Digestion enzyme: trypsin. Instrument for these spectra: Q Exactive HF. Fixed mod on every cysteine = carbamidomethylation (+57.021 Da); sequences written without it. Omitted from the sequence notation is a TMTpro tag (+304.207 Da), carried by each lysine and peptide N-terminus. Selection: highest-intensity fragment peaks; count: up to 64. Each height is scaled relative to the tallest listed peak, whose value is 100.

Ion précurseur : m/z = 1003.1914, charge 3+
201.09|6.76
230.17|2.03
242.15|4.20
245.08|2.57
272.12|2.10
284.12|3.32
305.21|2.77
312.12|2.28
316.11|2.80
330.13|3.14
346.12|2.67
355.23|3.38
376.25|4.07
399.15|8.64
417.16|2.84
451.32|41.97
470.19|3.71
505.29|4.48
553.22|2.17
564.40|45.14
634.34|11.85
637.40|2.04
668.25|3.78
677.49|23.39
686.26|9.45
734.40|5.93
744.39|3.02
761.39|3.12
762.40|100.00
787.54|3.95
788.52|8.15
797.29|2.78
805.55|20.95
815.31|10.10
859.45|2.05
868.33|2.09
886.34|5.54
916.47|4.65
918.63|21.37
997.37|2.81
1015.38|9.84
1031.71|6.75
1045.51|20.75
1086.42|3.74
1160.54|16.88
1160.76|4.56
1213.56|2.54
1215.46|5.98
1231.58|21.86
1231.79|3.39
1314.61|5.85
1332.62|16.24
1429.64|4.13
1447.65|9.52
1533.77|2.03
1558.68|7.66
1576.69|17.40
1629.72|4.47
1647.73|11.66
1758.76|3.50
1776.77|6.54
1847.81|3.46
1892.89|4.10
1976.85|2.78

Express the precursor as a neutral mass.
3006.552 Da, obtained as 3 × (m/z − 1.00728).

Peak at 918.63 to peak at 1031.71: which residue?
A difference of 113.08 is observed; it matches leucine or isoleucine (L/I), residue mass 113.08.

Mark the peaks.
y1 +K at 451.32, y2 +L at 564.40, y3 +L at 677.49, y4 +Q at 805.55, y5 +I at 918.63, y6 +I at 1031.71, y7 +E at 1160.76, y8 +A at 1231.79, b1 +A at 376.25, b2 +E at 505.29, b3 +E at 634.34, b4 +Q at 762.40, b5 +P at 859.45, b6 +G at 916.47, b7 +E at 1045.51, b8 +D at 1160.54, b9 +A at 1231.58, b10 +T at 1332.62, b11 +D at 1447.65, b12 +E at 1576.69, b13 +A at 1647.73, b14 +E at 1776.77, b15 +A at 1847.81, b16 +E at 1976.85, y4-H2O at 787.54, y4-NH3 at 788.52, b4-H2O at 744.39, b9-H2O at 1213.56, b10-H2O at 1314.61, b11-H2O at 1429.64, b12-H2O at 1558.68, b13-H2O at 1629.72, b14-H2O at 1758.76, a4 at 734.40, int. EA at 201.09, int. IQ at 242.15, int. ED at 245.08, int. AEA at 272.12, int. PGE at 284.12, int. EAE-H2O at 312.12, int. EDA at 316.11, int. EAE at 330.13, int. TDE at 346.12, int. IIQ at 355.23, int. PGED at 399.15, int. EDAT at 417.16, int. PGEDA at 470.19, whole tag at 305.21

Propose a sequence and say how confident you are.
AEEQPGEDATDEAEAEIIQLLK
Certainty: 99%